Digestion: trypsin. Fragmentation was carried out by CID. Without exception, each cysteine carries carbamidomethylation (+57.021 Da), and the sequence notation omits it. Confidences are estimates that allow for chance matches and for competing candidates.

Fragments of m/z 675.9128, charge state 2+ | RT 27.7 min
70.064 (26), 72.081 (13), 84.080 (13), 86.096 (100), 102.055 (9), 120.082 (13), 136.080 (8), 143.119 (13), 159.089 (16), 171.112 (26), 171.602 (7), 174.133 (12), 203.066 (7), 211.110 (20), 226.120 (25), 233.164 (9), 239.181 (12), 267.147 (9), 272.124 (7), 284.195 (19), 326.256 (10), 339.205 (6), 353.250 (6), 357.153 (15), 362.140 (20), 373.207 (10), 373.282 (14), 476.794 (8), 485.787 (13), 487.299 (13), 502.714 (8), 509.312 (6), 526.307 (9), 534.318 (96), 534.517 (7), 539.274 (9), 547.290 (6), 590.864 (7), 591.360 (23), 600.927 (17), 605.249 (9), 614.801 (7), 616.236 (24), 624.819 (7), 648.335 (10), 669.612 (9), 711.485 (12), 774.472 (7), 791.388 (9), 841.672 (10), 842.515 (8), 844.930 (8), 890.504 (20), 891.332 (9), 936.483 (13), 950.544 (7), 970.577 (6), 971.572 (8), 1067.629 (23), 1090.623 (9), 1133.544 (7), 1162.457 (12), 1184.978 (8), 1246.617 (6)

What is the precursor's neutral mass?
Computed: 1349.811 Da. Method: (m/z − 1.00728) × 2.

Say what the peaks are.
373.28 (y_3 +LIK) | 711.49 (y_6 +PLQ) | 842.52 (y_7 +M) | 970.58 (y_8 +Q) | 485.79 (y_8^2) | 1067.63 (y_9 +P) | 534.32 (y_9^2) | 590.86 (y_10^2 +L) | 171.11 (b_2 +AV) | 284.20 (b_3 +L) | 509.31 (b_5 +PQ) | 143.12 (a_2) | 226.12 (PQ internal) | 339.21 (LPQ internal) | 70.06 (imm. P) | 72.08 (imm. V) | 84.08 (imm. K-17) | 86.10 (imm. L/I)

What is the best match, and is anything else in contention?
{"AVLPQMPLQLIK": "confident"}